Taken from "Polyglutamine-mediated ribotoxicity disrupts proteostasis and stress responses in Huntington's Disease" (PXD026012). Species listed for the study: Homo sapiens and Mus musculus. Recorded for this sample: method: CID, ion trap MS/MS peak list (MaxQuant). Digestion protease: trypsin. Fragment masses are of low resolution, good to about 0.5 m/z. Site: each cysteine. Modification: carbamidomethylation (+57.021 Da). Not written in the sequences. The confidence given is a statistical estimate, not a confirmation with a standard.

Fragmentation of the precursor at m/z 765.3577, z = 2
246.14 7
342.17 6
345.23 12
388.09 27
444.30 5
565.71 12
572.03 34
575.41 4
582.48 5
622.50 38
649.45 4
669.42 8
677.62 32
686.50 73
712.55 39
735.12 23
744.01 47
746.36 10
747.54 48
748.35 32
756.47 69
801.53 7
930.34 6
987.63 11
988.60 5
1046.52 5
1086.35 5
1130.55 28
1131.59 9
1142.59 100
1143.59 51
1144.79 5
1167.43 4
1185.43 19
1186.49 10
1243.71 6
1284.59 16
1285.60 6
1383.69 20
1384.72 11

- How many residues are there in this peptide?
  Peptide length = 13 residues.

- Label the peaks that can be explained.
  246.14 y2 +VK | 345.23 y3 +V | 444.30 y4 +V | 801.53 y7 +NDQ | 1142.59 y10 +PDE | 572.03 y10++ | 1243.71 y11 +T | 622.50 y11++ | 686.50 y12++ +Q | 388.09 b3 +[+43.0058]-DQT | 1086.35 b9 | 1185.43 b10 +V | 1284.59 b11 +V | 1383.69 b12 +V | 669.42 y6-H2O | 1167.43 b10-H2O | 756.47 precursor-H2O++ | 1143.59 y10 isotope | 1186.49 b10 isotope | 1285.60 b11 isotope | 1384.72 b12 isotope

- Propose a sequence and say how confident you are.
    [+43.0058]-DQTPDENDQVVVK (0.85)

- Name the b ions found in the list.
  b3, b9, b10, b11 and b12.

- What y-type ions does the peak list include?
  y2, y3, y4, y7, y10, y11 and y12.

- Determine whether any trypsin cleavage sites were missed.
  None.